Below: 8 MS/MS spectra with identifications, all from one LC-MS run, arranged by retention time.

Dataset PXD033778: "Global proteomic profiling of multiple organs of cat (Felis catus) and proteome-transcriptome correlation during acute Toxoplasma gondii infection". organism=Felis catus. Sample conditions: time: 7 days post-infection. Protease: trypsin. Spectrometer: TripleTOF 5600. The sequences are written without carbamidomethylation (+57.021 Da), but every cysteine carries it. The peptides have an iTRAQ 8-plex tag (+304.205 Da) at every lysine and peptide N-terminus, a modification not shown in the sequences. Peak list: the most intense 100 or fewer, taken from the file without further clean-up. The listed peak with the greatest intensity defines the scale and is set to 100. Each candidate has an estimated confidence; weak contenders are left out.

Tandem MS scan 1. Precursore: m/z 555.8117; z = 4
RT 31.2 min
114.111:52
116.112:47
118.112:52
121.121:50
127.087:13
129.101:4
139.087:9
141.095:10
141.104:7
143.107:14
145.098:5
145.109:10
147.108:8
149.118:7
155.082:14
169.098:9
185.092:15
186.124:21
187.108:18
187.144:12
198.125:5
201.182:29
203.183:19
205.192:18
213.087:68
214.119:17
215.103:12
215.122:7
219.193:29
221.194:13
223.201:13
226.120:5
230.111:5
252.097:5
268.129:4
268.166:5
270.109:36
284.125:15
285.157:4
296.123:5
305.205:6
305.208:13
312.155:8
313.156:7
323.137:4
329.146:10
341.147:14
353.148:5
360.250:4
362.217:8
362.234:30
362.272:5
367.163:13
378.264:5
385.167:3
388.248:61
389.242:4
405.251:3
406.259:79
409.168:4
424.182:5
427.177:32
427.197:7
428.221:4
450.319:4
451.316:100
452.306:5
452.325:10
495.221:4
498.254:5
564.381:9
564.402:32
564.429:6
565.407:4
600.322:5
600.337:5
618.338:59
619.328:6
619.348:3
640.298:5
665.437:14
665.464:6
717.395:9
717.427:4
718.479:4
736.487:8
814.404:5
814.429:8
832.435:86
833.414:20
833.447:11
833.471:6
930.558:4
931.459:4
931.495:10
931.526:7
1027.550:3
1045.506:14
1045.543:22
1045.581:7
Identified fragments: y1 (451.32); y2 (564.40); y3 (665.44); y4 (736.49); b1 (406.26); b3 (618.34); b4 (717.40); b5 (832.44); b6 (931.50); b7 (1045.54); y4-H2O (718.48); y6-H2O (930.56); y6-NH3 (931.53); b3-H2O (600.34); b5-H2O (814.43); a1 (378.26); int(AGP) (226.12); int(GPD) (270.11); int(PDA) (284.13); int(NVA) (285.16); int(PDV) (312.16); int(DVN) (329.15); int(AGPD) (341.15); int(PDAT) (385.17); int(PDVD) (427.18); int(PDATL) (498.25); tag reporter (114.11); tag reporter (116.11); tag reporter (118.11); tag reporter (121.12); y2 iso1 (565.41)
Candidate: TPDVDVNVAGPDATLK (99%)
Chemical formula: C83[13C]14H162N24[15N]2O32
Share of listed intensity explained: 51%
Order not fixed by the main ion series: P2-D3, V8-D12

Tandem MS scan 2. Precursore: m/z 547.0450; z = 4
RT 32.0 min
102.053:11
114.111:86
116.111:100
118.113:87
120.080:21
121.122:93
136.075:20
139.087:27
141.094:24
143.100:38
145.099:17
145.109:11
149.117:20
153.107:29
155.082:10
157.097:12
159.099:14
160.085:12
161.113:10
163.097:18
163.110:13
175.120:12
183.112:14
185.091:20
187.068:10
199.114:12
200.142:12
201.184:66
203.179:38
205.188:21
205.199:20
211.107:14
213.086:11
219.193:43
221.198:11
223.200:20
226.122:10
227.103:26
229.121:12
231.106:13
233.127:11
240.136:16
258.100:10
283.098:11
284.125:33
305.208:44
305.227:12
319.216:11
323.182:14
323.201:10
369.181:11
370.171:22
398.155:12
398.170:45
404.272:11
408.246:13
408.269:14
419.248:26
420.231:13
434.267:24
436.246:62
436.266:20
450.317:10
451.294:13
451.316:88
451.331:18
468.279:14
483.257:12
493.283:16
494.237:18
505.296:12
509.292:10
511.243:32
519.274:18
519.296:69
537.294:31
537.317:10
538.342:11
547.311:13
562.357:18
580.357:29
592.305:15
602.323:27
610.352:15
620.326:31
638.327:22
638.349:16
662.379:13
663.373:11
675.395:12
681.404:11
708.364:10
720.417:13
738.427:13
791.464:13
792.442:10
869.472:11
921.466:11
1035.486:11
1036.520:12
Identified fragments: y1 (451.32); y2 (580.36); y3 (681.40); y4 (738.43); y7 2+ (519.30); b1 (436.25); b2 (537.29); b3 (638.35); b6 (921.47); b7 (1035.49); y2-H2O (562.36); y4-H2O (720.42); y5-H2O (791.46); y5-NH3 (792.44); b3-H2O (620.33); a3 (610.35); int(PEG) (284.13); E immonium (102.05); tag reporter (114.11); tag reporter (116.11); tag reporter (118.11); tag reporter (121.12)
Candidate: MTTPEGNILDAGTEK (99%)
Chemical formula: C79[13C]14H157N23[15N]2O32S
Share of listed intensity explained: 38%
Order not fixed by the main ion series: P4-G6, L9-A11

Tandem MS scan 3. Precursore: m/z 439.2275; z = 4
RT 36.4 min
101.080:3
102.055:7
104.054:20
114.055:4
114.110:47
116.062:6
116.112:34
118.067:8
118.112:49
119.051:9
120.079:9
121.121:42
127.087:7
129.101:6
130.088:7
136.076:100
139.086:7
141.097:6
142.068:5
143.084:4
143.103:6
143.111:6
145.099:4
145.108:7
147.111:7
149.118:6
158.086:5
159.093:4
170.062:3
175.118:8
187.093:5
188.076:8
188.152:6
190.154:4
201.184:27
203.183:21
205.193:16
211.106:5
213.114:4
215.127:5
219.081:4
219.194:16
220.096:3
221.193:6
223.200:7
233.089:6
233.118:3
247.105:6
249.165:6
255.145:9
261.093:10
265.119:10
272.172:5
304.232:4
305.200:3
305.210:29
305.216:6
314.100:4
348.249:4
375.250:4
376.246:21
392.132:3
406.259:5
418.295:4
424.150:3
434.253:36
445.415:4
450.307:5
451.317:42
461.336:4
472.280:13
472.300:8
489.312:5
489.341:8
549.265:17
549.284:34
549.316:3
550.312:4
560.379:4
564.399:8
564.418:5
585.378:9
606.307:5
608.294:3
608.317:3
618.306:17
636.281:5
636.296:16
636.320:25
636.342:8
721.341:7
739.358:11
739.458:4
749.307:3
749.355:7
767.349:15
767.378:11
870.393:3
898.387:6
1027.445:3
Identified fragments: y1 (451.32); y2 (564.40); b1 (434.25); b2 (549.28); b3 (636.32); b4 (767.35); b5 (898.39); b6 (1027.45); b3-H2O (618.31); b4-H2O (749.36); a1 (406.26); a3 (608.32); a4 (739.36); a5 (870.39); int(MME) (392.13); int(MEY) (424.15); E immonium (102.06); M immonium (104.05); Y immonium (136.08); cleaved tag (305.21); tag reporter (114.11); tag reporter (116.11); tag reporter (118.11); tag reporter (121.12)
Candidate: EDSMMEYLK (99%)
Chemical formula: C62[13C]14H124N16[15N]2O24S2
Share of listed intensity explained: 51%
Order not fixed by the main ion series: none

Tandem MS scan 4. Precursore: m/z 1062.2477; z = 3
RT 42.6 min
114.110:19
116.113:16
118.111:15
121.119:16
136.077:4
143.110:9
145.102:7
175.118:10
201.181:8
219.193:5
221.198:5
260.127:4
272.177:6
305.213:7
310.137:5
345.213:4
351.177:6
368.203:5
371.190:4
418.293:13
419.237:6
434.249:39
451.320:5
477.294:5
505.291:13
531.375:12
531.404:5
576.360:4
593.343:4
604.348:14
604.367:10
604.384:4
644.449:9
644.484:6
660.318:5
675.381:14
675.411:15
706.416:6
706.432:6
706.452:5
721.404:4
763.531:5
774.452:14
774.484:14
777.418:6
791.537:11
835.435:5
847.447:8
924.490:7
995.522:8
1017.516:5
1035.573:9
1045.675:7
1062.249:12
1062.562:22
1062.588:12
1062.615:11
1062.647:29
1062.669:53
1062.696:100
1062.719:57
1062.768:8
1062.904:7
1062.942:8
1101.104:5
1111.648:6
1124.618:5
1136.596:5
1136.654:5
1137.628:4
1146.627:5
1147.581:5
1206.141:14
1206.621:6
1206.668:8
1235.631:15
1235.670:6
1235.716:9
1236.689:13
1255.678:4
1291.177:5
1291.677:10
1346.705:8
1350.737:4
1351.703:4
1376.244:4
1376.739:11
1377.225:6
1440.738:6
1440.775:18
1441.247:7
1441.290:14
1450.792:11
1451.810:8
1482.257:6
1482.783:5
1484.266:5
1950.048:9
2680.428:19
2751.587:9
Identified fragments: y1 (175.12); y5 (593.34); y6 (721.40); y7 (835.44); y9 (1035.57); y10 (1136.60); y11 (1235.67); y22 2+ (1206.14); y23 2+ (1255.68); y24 2+ (1291.18); y25 (2680.43); y26 2+ (1376.24); b1 (434.25); b2 (505.29); b3 (604.37); b4 (675.41); b5 (774.45); b11 (1450.79); b16 (1950.05); b8-NH3 (1124.62); a2 (477.29); a3 (576.36); precursor 3+ (1062.25); int(PPD) (310.14); int(PNR) (368.20); Y immonium (136.08); cleaved tag (305.21); tag reporter (114.11); tag reporter (116.11); tag reporter (118.11); tag reporter (121.12); precursor 3+ iso1 (1062.59); y24 2+ iso1 (1291.68); y26 2+ iso1 (1376.74)
Candidate: EAVAVPNRPPDAVLTDVTSLNQAALYR (99%)
Chemical formula: C133[13C]7H230N39[15N]O44
Share of listed intensity explained: 33%
Order not fixed by the main ion series: P6-D11, A12-D16, S19-L20, A23-Y26

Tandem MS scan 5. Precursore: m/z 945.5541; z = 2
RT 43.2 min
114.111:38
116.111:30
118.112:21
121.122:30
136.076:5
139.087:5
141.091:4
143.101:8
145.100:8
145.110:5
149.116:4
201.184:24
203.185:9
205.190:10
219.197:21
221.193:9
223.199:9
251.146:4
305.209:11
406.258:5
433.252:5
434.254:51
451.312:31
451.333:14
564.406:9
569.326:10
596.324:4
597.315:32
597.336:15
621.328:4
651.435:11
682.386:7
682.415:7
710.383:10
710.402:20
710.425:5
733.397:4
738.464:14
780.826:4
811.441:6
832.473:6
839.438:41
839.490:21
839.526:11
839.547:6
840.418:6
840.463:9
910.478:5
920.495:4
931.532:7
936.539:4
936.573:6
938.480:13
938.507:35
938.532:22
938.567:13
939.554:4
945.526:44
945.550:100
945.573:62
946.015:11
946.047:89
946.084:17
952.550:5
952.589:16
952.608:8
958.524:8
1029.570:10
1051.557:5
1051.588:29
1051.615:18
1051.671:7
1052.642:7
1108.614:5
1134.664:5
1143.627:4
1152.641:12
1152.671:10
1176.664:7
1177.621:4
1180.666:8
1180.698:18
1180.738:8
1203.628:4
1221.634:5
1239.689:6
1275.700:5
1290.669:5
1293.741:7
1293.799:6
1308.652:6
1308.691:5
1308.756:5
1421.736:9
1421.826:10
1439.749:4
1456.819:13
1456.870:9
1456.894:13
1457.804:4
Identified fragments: y1 (451.31); y2 (564.41); y3 (651.44); y4 (738.46); y5 (839.53); y6 (952.59); y7 (1051.67); y8 (1180.70); y9 (1293.80); y10 (1456.87); b1 (434.25); b2 (597.32); b3 (710.40); b4 (839.44); b5 (938.51); b6 (1051.59); b7 (1152.64); b8 (1239.69); b5-H2O (920.50); b9-H2O (1308.69); a1 (406.26); a2 (569.33); a3 (682.42); precursor-H2O 2+ (936.54); precursor 2+ (945.55); Y immonium (136.08); cleaved tag (305.21); tag reporter (114.11); tag reporter (116.11); tag reporter (118.11); tag reporter (121.12); precursor 2+ iso1 (946.05)
Candidate: EYIEVITSSIK (99%)
Chemical formula: C72[13C]14H144N18[15N]2O26
Share of listed intensity explained: 52%
Order not fixed by the main ion series: none

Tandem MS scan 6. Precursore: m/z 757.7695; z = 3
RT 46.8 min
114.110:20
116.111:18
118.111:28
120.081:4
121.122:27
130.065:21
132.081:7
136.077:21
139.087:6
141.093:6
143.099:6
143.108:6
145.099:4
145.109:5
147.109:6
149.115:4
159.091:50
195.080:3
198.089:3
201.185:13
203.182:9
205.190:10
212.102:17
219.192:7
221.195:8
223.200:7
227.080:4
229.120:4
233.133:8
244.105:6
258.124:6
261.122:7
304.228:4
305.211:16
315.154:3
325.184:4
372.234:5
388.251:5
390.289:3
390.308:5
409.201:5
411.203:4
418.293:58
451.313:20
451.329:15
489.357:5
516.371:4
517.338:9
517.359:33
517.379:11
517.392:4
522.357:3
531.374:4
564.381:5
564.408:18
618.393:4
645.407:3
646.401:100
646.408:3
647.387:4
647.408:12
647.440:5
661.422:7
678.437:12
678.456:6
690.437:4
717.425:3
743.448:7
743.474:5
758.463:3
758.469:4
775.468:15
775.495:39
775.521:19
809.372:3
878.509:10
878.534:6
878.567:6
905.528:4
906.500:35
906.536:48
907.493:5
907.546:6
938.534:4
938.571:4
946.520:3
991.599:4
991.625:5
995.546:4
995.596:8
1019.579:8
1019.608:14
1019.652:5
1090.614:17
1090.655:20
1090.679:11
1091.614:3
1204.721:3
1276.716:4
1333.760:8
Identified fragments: y1 (451.31); y2 (564.41); y3 (678.44); y4 (775.50); y4 2+ (388.25); y5 (938.57); y6 (995.60); b1 (418.29); b2 (517.36); b3 (646.40); b4 (743.45); b5 (906.54); b6 (1019.61); b7 (1090.66); b8 (1276.72); b9 (1333.76); y3-NH3 (661.42); a1 (390.31); int(PN) (212.10); int(WG) (244.11); int(AW) (258.12); int(PY) (261.12); int(PNL) (325.18); Y immonium (136.08); W immonium (159.09); cleaved tag (305.21); tag reporter (114.11); tag reporter (116.11); tag reporter (118.11); tag reporter (121.12); b3 iso1 (647.41); b5 iso1 (907.55)
Candidate: IVEPYIAWGYPNLK (99%)
Chemical formula: C96[13C]14H167N23[15N]2O26
Share of listed intensity explained: 59%
Order not fixed by the main ion series: none

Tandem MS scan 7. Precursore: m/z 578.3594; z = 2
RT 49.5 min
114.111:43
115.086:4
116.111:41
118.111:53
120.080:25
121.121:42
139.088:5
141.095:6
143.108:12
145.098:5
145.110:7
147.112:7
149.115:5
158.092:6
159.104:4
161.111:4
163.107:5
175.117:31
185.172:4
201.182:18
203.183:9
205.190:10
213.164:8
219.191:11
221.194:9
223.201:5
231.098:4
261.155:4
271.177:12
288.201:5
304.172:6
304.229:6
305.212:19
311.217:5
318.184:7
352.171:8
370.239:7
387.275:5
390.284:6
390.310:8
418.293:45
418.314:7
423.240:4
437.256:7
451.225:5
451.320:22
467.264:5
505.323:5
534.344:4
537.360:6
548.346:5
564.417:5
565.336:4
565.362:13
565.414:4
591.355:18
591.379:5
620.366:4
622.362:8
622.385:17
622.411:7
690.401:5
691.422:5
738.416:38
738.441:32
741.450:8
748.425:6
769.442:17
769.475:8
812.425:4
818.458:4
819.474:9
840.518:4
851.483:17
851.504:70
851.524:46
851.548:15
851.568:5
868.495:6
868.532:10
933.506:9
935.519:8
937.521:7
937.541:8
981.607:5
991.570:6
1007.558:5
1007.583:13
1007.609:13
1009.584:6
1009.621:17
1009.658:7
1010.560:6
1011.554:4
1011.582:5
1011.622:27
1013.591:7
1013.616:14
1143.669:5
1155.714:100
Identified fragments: y1 (175.12); y2 (288.20); y3 (387.28); y4 (534.34); y5 (591.36); y6 (738.44); b1 (418.29); b2 (565.36); b3 (622.39); b4 (769.44); b5 (868.53); b6 (981.61); y1-NH3 (158.09); y2-NH3 (271.18); y3-NH3 (370.24); a2 (537.36); precursor (1155.71); cleaved tag (305.21); tag reporter (114.11); tag reporter (116.11); tag reporter (118.11); tag reporter (121.12)
Candidate: LFGFVLR (99%)
Chemical formula: C50[13C]7H90N13[15N]O11
Share of listed intensity explained: 42%
Order not fixed by the main ion series: none

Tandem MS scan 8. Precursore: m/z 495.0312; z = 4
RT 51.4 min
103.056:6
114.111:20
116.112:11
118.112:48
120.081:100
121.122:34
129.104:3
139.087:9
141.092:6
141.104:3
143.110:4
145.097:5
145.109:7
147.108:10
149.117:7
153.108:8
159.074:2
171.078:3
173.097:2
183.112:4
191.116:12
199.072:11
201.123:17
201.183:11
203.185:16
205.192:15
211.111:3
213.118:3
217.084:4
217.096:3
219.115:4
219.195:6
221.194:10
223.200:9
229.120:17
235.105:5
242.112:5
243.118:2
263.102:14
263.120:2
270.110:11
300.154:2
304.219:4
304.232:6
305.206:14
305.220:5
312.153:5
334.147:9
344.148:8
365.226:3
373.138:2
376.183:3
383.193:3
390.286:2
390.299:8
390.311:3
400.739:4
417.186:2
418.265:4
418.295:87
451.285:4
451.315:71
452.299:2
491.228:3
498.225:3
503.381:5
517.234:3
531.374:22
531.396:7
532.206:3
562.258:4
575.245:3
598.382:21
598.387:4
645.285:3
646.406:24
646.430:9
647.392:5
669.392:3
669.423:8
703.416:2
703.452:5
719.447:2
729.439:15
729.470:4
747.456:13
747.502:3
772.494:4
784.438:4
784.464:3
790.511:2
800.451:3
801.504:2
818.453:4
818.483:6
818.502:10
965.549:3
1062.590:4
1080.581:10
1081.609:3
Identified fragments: y1 (451.32); y2 (598.39); y3 (669.42); y4 (784.44); b1 (418.30); b2 (531.37); b3 (646.41); b4 (747.46); b5 (818.50); b6 (965.55); b7 (1080.58); b4-H2O (729.44); b7-H2O (1062.59); a1 (390.30); a2 (503.38); int(LDA) (300.15); int(FDL) (376.18); tag reporter (114.11); tag reporter (116.11); tag reporter (118.11); tag reporter (121.12)
Candidate: LLDTAFDLDAFK (99%)
Chemical formula: C78[13C]14H145N19[15N]2O26
Share of listed intensity explained: 43%
Order not fixed by the main ion series: none